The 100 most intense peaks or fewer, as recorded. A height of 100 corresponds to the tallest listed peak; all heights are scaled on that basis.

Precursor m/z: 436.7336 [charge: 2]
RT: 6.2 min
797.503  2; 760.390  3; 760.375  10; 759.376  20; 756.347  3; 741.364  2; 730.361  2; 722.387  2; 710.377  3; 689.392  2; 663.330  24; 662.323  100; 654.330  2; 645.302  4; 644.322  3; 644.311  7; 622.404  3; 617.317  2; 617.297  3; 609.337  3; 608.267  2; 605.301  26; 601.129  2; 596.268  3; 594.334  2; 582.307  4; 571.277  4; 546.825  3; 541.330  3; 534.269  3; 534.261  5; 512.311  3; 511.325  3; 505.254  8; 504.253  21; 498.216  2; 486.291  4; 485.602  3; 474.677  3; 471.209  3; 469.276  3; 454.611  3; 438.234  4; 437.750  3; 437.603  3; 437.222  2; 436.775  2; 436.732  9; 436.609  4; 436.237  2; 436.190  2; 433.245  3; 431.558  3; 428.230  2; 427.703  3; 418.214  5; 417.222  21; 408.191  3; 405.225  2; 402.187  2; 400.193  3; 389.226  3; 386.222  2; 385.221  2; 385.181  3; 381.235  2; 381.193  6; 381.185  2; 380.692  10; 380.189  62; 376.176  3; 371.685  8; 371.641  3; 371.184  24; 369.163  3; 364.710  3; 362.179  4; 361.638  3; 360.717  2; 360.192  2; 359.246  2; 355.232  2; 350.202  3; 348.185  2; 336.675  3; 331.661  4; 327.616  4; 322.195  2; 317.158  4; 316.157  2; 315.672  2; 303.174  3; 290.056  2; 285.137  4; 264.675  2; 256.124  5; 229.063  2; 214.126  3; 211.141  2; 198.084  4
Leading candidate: LPGTSGGRQ, secure
PTMs: none
Elemental formula: C35H61N13O13
Monoisotopic mass: 871.4512 Da
Precursor error: +1.7 ppm
Cleavages seen: 7 of 8
Protein's organism: Mus musculus
Precursor neutral mass: 871.453 Da
Stretches of unproven order: R8-Q9
Assignments:
- y2, 303.174
- y3, 360.192
- y4, 417.222
- y5, 504.253
- y6, 605.301
- y7, 662.323
- y7(2+), 331.661
- y8, 759.376
- y8(2+), 380.189
- b2, 211.141
- y4-NH3, 400.193
- y7-H2O, 644.311
- y7-NH3, 645.302
- y8-H2O, 741.364
- y8-H2O(2+), 371.184
- parent(2+), 436.732
- y8-H2O(2+) 13C, 371.685
- y8(2+) 13C, 380.692
- y8(2+) 13C2, 381.193
- y5 13C, 505.254
- y7 13C, 663.330
- y8 13C, 760.375

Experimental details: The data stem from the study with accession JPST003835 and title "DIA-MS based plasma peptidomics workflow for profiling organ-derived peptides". Sample from Mus musculus. Experimental condition: material: pancreas; extract: endogenous peptide extract. Undigested sample; no protease applied. Instrument used: timsTOF HT.